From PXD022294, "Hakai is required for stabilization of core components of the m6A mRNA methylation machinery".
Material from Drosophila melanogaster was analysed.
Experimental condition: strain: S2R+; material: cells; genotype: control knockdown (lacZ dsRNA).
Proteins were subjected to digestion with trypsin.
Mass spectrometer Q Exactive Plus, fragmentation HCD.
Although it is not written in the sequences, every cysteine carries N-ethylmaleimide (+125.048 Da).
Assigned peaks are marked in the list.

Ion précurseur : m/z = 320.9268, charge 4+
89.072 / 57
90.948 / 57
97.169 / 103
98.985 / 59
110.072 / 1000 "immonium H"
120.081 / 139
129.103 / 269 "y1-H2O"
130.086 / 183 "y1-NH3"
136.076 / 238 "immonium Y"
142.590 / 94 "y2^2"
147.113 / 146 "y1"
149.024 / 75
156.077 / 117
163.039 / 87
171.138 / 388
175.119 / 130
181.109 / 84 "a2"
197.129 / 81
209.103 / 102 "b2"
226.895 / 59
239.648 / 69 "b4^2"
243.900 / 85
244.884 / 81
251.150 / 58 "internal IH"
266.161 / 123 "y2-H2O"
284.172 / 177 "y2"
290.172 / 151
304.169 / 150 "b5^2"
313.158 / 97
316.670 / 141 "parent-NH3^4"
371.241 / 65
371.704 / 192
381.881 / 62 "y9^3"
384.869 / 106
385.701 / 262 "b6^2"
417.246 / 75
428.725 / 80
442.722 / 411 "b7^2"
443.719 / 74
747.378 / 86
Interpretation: HALREYNIHK
Reliability: very strong, 99%
Elemental formula: C57H89N19O15 | Mass error: -0.4 ppm | Intensity explained: 59% | Bond coverage: 8 of 9 | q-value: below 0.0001